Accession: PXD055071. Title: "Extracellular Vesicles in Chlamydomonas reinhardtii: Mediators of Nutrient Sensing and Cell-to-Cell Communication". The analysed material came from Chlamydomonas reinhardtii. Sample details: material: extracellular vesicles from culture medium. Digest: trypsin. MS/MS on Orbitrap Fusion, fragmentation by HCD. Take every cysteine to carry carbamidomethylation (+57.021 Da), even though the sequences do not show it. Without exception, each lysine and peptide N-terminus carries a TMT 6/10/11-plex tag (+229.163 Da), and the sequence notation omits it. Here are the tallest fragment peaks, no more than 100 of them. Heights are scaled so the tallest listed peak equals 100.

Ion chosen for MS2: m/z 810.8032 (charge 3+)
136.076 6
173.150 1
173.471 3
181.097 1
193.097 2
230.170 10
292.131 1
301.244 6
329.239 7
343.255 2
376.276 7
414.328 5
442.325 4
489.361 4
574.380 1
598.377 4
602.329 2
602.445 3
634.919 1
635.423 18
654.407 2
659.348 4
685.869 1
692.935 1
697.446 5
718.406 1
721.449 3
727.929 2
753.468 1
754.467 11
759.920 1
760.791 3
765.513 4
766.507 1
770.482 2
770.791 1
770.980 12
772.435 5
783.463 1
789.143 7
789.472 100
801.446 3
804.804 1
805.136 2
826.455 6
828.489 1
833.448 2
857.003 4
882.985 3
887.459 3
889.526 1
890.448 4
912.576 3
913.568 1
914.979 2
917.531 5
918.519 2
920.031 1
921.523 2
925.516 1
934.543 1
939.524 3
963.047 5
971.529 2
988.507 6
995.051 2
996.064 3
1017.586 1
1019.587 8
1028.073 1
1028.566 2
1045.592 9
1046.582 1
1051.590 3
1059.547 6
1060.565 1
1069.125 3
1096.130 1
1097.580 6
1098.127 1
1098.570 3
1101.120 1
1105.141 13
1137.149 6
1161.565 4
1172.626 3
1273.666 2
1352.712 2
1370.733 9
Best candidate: VIM[+15.9949]EGDVGDKFYIIK [high, 99%]
Elemental formula: C104[13C]12H187N20[15N]3O30S | Theoretical neutral mass: 2429.3849 Da | Precursor mass error: +1.2 ppm | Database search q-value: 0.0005 | Protein: cGMP-dependent protein kinase (CHLRE_12g493250v5, A8JDQ7) | Residues: 223-237
Annotated peaks: 136.076 (imm Y); 230.170 (cleaved tag); 301.244 (a1); 329.239 (b1); 376.276 (y1); 414.328 (a2); 442.325 (b2); 489.361 (y2); 602.445 (y3); 635.423 (y6^2); 654.407 (b4-CH4SO); 692.935 (y7^2); 718.406 (b4); 721.449 (y8^2); 759.920 (b10^2); 765.513 (y4); 770.980 (y9^2); 789.472 (prec-CH4SO^3); 804.804 (prec-H2O^3); 805.136 (prec-NH3^3); 826.455 (b6-CH4SO); 828.489 (y10^2); 833.448 (b11^2); 857.003 (y11^2); 890.448 (b6); 912.576 (y5); 914.979 (b12^2); 921.523 (y12^2); 925.516 (b7-CH4SO); 963.047 (y13-CH4SO^2); 971.529 (b13^2); 995.051 (y13^2); 1019.587 (y14-CH4SO^2); 1028.073 (b14^2); 1028.566 (b14^2 M+1); 1051.590 (y14^2); 1161.565 (b9)